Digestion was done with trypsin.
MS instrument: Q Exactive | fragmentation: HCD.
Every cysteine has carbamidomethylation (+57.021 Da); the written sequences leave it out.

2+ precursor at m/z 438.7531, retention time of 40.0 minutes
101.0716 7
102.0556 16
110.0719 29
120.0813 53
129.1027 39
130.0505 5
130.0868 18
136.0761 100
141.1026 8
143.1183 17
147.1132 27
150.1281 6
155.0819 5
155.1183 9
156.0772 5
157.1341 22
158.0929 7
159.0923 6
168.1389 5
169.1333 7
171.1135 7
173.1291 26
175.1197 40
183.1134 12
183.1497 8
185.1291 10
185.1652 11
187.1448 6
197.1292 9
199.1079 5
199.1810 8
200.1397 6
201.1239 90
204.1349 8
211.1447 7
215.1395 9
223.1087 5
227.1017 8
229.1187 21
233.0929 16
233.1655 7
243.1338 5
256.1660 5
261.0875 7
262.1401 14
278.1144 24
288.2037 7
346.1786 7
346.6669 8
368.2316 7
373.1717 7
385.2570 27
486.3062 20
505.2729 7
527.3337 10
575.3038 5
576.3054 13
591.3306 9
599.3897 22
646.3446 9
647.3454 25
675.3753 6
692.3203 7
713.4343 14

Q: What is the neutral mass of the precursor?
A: Evaluating 2 × (m/z − 1.00728) gives 875.492 Da.

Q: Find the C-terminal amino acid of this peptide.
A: Arginine, written R.

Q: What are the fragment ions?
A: imm. Y = 136.08 | y1-NH3 = 158.09 | y1 = 175.12 | b2-NH3 = 261.09 | b2 = 278.11 | y2 = 288.20 | y3-NH3 = 368.23 | y3 = 385.26 | y4 = 486.31 | y5 = 599.39 | y6 = 713.43

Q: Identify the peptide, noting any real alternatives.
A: YNITPLR
Conf.: high, 99%